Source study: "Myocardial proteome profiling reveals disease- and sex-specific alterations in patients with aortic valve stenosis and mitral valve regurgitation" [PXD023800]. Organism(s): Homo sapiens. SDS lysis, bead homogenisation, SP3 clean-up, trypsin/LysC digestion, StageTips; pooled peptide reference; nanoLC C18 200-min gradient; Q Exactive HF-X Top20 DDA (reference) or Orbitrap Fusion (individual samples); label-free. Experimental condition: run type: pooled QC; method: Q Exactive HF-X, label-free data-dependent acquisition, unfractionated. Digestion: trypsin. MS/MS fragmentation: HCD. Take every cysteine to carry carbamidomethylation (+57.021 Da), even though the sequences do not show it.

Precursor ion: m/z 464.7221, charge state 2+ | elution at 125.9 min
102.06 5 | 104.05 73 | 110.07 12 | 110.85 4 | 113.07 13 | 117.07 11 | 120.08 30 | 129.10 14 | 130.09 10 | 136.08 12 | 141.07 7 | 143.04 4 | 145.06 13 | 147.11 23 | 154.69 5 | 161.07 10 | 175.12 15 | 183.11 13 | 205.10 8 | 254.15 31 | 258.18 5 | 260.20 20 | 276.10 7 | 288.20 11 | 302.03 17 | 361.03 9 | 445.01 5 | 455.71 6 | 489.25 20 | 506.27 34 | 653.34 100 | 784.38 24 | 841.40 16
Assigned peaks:
y1 +R 175.12
y2 +L 288.20
y3 +W[Dioxidation] 506.27
y4 +F 653.34
y5 +M 784.38
y6 +G 841.40
b2 +SG 145.06
b3 +M 276.10
y3-NH3 489.25
a2 117.07
precursor-H2O++ 455.71
M immonium 104.05
F immonium 120.08
Putative peptide: SGMFW[Dioxidation]LR
Confidence in the match: strong
Mods: dioxidation on W5
Error: +2.6 ppm
Intensity explained: 61%
Bonds covered: 6 of 6
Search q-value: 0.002
Protein match: Cytochrome b-c1 complex subunit 1, mitochondrial (UQCRC1, P31930)
Protein positions: 473-479
Species: Homo sapiens